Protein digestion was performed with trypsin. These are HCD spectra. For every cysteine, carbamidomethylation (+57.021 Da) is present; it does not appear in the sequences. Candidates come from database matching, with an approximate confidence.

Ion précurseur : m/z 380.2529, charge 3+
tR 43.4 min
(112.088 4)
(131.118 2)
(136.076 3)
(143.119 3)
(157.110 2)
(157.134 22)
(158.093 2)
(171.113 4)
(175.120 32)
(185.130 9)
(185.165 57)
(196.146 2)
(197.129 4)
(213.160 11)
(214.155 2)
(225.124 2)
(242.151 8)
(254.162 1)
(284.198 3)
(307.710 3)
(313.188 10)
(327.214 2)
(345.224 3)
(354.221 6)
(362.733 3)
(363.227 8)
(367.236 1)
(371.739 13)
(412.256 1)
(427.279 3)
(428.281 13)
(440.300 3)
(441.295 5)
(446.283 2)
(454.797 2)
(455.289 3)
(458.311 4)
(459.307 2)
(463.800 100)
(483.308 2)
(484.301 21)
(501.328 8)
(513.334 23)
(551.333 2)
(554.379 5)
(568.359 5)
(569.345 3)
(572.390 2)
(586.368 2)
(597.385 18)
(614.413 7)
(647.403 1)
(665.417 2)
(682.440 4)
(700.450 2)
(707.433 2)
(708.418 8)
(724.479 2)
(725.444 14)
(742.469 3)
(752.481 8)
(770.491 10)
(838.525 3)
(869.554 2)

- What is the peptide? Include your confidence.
  - LVALQLGLRR	0.99

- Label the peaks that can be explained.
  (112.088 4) [imm(R-NH3)]
(131.118 2) [?]
(136.076 3) [?]
(143.119 3) [internal-VA-CO]
(157.110 2) [y1-H2O+]
(157.134 22) [internal-AL-CO]
(158.093 2) [y1-NH3+]
(171.113 4) [internal-VA]
(175.120 32) [y1+]
(185.130 9) [internal-AL]
(185.165 57) [a2+]
(196.146 2) [?]
(197.129 4) [?]
(213.160 11) [b2+]
(214.155 2) [internal-LQ-CO]
(225.124 2) [?]
(242.151 8) [internal-LQ]
(254.162 1) [?]
(284.198 3) [b3+]
(307.710 3) [y5++]
(313.188 10) [internal-ALQ]
(327.214 2) [internal-GLR]
(345.224 3) [?]
(354.221 6) [?]
(362.733 3) [?]
(363.227 8) [y6-NH3++]
(367.236 1) [?]
(371.739 13) [y6++]
(412.256 1) [internal-VALQ]
(427.279 3) [y3-NH3+]
(428.281 13) [y7++]
(440.300 3) [internal-LGLR]
(441.295 5) [?]
(446.283 2) [?]
(454.797 2) [?]
(455.289 3) [y8-NH3++]
(458.311 4) [?]
(459.307 2) [?]
(463.800 100) [y8++]
(483.308 2) [?]
(484.301 21) [y4-NH3+]
(501.328 8) [y4+]
(513.334 23) [y9++]
(551.333 2) [?]
(554.379 5) [?]
(568.359 5) [?]
(569.345 3) [?]
(572.390 2) [?]
(586.368 2) [?]
(597.385 18) [y5-NH3+]
(614.413 7) [y5+]
(647.403 1) [?]
(665.417 2) [?]
(682.440 4) [?]
(700.450 2) [?]
(707.433 2) [?]
(708.418 8) [?]
(724.479 2) [?]
(725.444 14) [y6-NH3+]
(742.469 3) [y6+]
(752.481 8) [?]
(770.491 10) [?]
(838.525 3) [y7-NH3+]
(869.554 2) [?]

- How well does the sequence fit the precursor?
  The computed m/z is 380.2521; the error is therefore +2.0 ppm.

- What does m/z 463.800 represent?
  The peak at m/z 463.800 is assigned to y8++, which represents the last 8 residues (ALQLGLRR), charge 2+.

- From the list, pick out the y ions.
  y1, y4, y5, y6, y7, y8 and y9.

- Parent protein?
  Protein fuzzy homolog (FUZ, Q9BT04), residues 380 to 389.